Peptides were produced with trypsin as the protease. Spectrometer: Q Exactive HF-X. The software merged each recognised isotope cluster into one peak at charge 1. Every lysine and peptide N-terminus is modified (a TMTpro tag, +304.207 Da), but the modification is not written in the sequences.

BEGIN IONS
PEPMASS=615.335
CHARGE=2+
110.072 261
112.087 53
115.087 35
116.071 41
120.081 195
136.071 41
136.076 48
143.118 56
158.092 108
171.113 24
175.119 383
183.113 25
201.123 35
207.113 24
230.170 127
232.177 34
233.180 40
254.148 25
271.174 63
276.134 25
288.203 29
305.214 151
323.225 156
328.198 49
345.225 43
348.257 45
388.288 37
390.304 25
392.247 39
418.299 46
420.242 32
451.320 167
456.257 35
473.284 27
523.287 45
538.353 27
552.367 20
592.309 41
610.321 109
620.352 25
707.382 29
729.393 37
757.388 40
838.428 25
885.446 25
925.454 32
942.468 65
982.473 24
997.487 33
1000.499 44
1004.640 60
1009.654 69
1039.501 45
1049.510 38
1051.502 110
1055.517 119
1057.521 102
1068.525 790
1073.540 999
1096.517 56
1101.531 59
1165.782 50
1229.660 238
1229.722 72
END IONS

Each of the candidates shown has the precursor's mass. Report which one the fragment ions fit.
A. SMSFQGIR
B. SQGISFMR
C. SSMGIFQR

The answer is A, SMSFQGIR. Matched ions (b and y): 13 for A, 3 for B and 5 for C.

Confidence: 99%
Identified fragments:
175.119: y1
1229.660: p
120.081: immonium F
305.214: whole tag
610.321: b3
158.092: y1-NH3
942.468: b6
271.174: y2-NH3
112.087: immonium R-NH3
328.198: y3-NH3
523.287: b2
345.225: y3
592.309: b3-H2O
757.388: b4
392.247: b1
729.393: a4
456.257: y4-NH3
288.203: y2
707.382: y6
473.284: y4
838.428: y7
885.446: b5
620.352: y5